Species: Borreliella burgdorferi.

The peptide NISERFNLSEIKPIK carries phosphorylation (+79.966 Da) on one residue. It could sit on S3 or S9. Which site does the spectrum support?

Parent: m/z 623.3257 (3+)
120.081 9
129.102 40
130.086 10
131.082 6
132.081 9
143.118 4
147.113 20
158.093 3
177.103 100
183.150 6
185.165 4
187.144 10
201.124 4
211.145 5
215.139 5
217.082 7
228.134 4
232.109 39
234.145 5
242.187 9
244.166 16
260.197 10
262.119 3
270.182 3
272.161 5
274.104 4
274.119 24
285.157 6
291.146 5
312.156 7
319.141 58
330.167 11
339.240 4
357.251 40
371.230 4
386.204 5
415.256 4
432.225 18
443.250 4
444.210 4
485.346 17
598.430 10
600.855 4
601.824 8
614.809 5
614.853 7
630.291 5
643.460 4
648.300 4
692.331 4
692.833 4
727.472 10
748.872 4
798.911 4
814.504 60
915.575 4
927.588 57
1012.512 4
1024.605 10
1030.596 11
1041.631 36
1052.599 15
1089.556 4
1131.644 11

The modification is placed on S3, which gives NIS(ph)ERFNLSEIKPIK. Agreement with y7 at 814.504, y8 at 927.588 and y9 at 1041.631 is found for S3 but not for S9.

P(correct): 99%
Fragment annotation: imm(F) 120.081, y1-H2O 129.102, y1-NH3 130.086, y1 147.113, b2 228.134, y2-H2O 242.187, y2 260.197, internal-LSE-H2O 312.156, internal-LSE 330.167, y3-H2O 339.240, y3 357.251, internal-EIK 371.230, internal-LSEI 443.250, internal-NLSE 444.210, y4 485.346, y5 598.430, y6 727.472, y7 814.504, y8 927.588, y9-NH3 1024.605, y9 1041.631